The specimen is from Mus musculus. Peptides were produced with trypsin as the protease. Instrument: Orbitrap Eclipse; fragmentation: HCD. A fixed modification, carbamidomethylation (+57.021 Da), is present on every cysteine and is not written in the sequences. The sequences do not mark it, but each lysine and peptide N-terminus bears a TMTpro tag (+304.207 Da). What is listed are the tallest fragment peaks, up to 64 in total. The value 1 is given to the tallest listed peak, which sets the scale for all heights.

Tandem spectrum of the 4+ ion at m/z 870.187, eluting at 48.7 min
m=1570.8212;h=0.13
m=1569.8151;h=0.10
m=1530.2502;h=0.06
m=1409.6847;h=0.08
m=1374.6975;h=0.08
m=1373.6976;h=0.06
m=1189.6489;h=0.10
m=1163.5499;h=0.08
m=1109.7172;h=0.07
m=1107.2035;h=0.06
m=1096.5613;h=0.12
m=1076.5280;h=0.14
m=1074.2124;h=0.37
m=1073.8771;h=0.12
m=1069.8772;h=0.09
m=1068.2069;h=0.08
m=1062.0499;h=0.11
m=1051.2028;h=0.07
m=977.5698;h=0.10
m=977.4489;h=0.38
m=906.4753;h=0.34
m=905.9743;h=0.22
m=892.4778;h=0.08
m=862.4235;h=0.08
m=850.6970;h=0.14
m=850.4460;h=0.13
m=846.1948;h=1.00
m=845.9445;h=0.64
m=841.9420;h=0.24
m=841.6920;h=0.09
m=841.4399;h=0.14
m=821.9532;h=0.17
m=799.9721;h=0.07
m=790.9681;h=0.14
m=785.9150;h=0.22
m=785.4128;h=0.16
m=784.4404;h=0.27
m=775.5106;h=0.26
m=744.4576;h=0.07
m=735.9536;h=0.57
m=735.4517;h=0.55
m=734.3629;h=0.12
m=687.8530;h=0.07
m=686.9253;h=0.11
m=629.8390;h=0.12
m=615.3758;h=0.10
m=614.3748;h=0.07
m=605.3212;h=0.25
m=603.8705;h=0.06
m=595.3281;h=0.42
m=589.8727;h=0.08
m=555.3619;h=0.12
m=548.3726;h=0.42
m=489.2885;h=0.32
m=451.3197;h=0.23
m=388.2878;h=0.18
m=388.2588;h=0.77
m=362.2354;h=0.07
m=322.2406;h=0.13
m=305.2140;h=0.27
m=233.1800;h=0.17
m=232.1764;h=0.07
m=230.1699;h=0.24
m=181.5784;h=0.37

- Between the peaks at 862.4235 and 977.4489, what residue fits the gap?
  Measured gap 115.0254 versus residue mass 115.0269: a match to aspartate (D).

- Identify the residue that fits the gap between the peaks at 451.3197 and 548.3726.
  The gap equals 97.0529 and corresponds to proline (P), which has a residue mass of 97.0528.

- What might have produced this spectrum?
  GQDEQDVSSKQPVDS(ph)PDSDARPK
Confidence: very strong

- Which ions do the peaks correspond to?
    305.21 cleaved tag
  362.24 b(1)
  388.26 y(4)^2
  451.32 y(1)
  489.29 y(6)^2
  548.37 y(2)
  595.33 y(8)^2
  605.32 b(3)
  629.84 y(9)-H3PO4^2
  734.36 b(4)
  775.51 y(4)
  785.41 y(12)-H3PO4^2
  785.92 y(12)-H3PO4^2 13C
  841.94 b(10)^2
  862.42 b(5)
  905.97 b(11)^2
  906.48 b(11)^2 13C
  977.45 b(6)
  977.57 y(6)
  1163.55 b(8)
  1189.65 y(8)
  1373.70 y(10)-H3PO4
  1374.70 y(10)-H3PO4 13C
  1569.82 y(12)-H3PO4
  1570.82 y(12)-H3PO4 13C